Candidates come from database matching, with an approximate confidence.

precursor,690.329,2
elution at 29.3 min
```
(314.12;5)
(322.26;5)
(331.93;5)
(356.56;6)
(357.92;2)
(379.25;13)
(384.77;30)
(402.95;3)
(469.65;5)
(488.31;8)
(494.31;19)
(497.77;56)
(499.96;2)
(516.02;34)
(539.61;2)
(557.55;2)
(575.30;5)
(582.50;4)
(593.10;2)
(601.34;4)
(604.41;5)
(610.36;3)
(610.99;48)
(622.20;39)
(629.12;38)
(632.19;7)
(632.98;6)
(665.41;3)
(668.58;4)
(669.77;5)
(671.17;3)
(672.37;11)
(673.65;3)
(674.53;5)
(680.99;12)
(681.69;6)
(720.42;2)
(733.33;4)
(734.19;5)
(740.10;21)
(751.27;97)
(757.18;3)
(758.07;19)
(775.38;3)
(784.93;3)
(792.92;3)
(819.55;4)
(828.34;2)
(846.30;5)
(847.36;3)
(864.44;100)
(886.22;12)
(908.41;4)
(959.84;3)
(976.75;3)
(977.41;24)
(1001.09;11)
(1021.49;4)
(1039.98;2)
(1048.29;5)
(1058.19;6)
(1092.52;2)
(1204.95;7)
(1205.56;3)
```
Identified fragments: 322.26: y2 | 379.25: y3 | 494.31: y4 | 622.20: y5 | 751.27: y6 | 864.44: y7 | 977.41: y8 | 331.93: b3 | 402.95: b4 | 516.02: b5 | 629.12: b6 | 758.07: b7 | 886.22: b8 | 1001.09: b9 | 1205.56: b11 | 733.33: y6-H2O | 734.19: y6-NH3 | 846.30: y7-H2O | 314.12: b3-H2O | 740.10: b7-H2O | 680.99: precursor-H2O(2+)
Peptide call: ESDALLEQDGFR, probability 0.99
PTMs: none; Chemical formula: C58H90N16O23; Monoisotopic mass: 1378.6365 Da; Matched intensity: 61%; Bond coverage: 9 of 11; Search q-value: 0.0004; Source protein: Glucose-6-phosphate 1-dehydrogenase (zwf, A0A2T5ILC9); Position in protein: 478-489; Protein's organism: Trichococcus patagoniensis; Observed mass: 1378.643 Da; Order not shown by the fragments: E1-D3

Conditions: The material is from Trichococcus patagoniensis. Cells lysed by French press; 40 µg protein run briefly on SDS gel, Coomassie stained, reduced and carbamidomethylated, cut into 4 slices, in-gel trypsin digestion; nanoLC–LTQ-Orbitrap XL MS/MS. Conditions of this sample: strain: DSM 18806T; material: cells; treatment: growth at 30 °C; extract: French press lysate, in-gel tryptic digest; fraction: gel slice b. enzyme=trypsin. Dissociation method: CID. Low-resolution MS/MS; allow 0.5 m/z on fragment masses.